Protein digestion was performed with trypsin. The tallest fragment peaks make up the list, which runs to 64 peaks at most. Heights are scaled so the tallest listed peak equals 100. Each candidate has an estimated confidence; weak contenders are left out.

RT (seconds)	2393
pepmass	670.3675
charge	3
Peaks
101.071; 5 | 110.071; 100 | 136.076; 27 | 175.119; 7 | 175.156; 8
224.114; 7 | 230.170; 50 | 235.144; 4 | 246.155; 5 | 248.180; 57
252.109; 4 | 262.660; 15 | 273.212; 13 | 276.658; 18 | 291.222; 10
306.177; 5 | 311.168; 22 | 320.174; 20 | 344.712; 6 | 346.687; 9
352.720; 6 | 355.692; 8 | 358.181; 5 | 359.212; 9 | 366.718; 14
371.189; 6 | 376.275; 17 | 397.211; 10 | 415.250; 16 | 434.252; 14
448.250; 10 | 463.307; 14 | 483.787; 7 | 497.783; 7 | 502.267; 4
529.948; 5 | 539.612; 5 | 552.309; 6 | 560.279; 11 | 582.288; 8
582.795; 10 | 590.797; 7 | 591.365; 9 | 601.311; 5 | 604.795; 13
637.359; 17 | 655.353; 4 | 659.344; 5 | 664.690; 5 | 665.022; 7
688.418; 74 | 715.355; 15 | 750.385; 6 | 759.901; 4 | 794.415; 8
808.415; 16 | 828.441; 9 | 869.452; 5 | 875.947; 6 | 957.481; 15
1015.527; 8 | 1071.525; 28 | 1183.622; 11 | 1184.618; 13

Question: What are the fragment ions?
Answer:
| m/z | ion |
|---|---|
| 376.275 | y1 |
| 463.307 | y2 |
| 591.365 | y3 |
| 688.418 | y4 |
| 344.712 | y4++ |
| 359.212 | b1 |
| 601.311 | b3 |
| 715.355 | b4 |
| 828.441 | b5 |
| 957.481 | b6 |
| 1071.525 | b7 |
| 604.795 | b8++ |
| 664.690 | prec-NH3+++ |
| 101.071 | imm. Q |
| 110.071 | imm. H |
| 230.170 | tag ion |
| 665.022 | prec-NH3+++ iso1 |

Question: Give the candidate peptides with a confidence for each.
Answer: [+229.1629]-ENQNIENHIPQSK[+229.1629] - confident, 99%

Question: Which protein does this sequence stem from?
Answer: Translation-enhancing factor (PF3D7_0202400, O96127), residues 286 to 298.

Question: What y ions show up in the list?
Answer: y1, y2, y3 and y4.